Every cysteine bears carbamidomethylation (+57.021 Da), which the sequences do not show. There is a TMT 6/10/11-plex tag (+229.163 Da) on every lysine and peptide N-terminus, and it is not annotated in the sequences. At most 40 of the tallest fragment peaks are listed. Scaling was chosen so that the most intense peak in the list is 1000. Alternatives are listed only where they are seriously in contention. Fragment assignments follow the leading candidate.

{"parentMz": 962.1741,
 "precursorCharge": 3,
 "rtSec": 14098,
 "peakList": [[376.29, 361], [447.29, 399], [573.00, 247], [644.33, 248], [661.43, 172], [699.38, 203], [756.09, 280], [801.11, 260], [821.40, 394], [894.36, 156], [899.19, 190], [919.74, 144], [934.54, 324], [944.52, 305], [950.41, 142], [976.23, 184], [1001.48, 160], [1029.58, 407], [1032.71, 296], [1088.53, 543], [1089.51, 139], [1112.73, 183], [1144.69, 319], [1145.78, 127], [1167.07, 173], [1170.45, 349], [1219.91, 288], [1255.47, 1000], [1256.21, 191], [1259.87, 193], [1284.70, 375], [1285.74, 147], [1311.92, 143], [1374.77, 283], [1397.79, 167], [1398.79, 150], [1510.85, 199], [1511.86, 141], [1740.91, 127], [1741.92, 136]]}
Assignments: [(376.29, "y1 +K"), (447.29, "y2 +A"), (661.43, "y4 +DV"), (821.40, "y5 +C"), (934.54, "y6 +L"), (1144.69, "y8 +PI"), (573.00, "y8²⁺"), (1259.87, "y9 +D"), (1374.77, "y10 +D"), (801.11, "y12²⁺ +LL"), (899.19, "y14²⁺ +PV"), (644.33, "b3 +EWV"), (1001.48, "b6 +DQN"), (1088.53, "b7 +S"), (1284.70, "b9 +PV"), (1397.79, "b10 +L"), (699.38, "b10²⁺"), (1510.85, "b11 +L"), (756.09, "b11²⁺"), (1740.91, "b13 +DD"), (919.74, "b14²⁺ +P"), (976.23, "b15²⁺ +I"), (1032.71, "b16²⁺ +L"), (1112.73, "b17²⁺ +C"), (1219.91, "b19²⁺ +DV"), (1255.47, "b20²⁺ +A"), (1029.58, "y7-H2O"), (1170.45, "b18²⁺ or y19²⁺"), (1089.51, "b7 M+1"), (1145.78, "y8 M+1"), (1285.74, "b9 M+1"), (1398.79, "b10 M+1"), (1511.86, "b11 M+1"), (1741.92, "b13 M+1")]
Top candidate: EWVDQNSPVLLDDPILCDVAK, secure, 99%
PTMs: only the fixed ones
Theoretical neutral mass: 2883.5094 Da
Matched intensity: 89%
Bonds covered: 14 of 20
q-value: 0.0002
Precursor neutral mass: 2883.500 Da
Residues the ladder does not order: E1-V3, D4-N6, P8-V9, D18-V19

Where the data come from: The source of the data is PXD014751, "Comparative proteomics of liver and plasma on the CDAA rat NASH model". Material from Rattus norvegicus was analysed. Recorded for this sample: strain: Han Wistar (RjHan:WI); time: 12 weeks on diet; diet: CDAA and CSAA animals mixed in one TMT plex. Cleavage enzyme: trypsin. Instrument: Orbitrap Fusion Lumos, CID. Expect fragment mass errors of up to 0.5 m/z.